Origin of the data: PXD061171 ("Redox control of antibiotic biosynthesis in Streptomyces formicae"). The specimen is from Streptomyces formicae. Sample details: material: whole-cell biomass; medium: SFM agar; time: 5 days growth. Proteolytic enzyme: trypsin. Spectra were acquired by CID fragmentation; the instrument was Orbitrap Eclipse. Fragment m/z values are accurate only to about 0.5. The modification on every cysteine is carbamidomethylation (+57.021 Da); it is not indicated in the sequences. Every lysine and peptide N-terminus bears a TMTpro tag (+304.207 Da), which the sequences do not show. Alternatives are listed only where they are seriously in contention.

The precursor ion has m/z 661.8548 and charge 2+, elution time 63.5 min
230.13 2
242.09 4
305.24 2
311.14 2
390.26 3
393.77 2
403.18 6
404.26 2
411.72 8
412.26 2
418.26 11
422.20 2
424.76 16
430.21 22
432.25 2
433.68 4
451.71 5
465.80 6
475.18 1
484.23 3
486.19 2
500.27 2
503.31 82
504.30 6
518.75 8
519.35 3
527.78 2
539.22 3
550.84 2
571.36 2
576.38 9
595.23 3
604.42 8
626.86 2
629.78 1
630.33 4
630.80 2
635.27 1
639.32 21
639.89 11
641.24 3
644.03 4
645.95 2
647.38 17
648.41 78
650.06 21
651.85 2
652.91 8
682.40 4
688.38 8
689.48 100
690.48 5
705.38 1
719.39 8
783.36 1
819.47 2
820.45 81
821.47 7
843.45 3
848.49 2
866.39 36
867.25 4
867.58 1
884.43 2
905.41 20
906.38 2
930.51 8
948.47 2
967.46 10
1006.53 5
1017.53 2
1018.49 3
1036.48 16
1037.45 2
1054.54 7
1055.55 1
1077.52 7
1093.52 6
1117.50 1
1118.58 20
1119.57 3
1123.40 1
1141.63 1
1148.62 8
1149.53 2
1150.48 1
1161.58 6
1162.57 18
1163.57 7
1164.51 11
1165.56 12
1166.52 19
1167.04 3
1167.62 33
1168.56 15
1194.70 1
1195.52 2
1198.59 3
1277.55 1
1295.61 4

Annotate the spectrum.
390.26 -> a1 | 418.26 -> b1 | 424.76 -> y7^2+ | 486.19 -> y4-NH3 | 503.31 -> y4 | 504.30 -> y4 M+1 | 576.38 -> a3 | 604.42 -> b3 | 652.91 -> p-H2O^2+ | 705.38 -> b4 | 719.39 -> y6 | 820.45 -> b5 | 821.47 -> b5 M+1 | 905.41 -> y8 | 906.38 -> y8 M+1 | 1006.53 -> b6 | 1077.52 -> b7 | 1148.62 -> b8 | 1149.53 -> b8 M+1

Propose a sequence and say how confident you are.
LGETDWAAR (99%)

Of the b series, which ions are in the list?
b1, b3, b4, b5, b6, b7 and b8.

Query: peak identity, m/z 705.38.
m/z 705.38 is labelled b4, which refers to the first 4 residues (LGET), charge 1+.

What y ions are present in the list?
y4, y6, y7 and y8.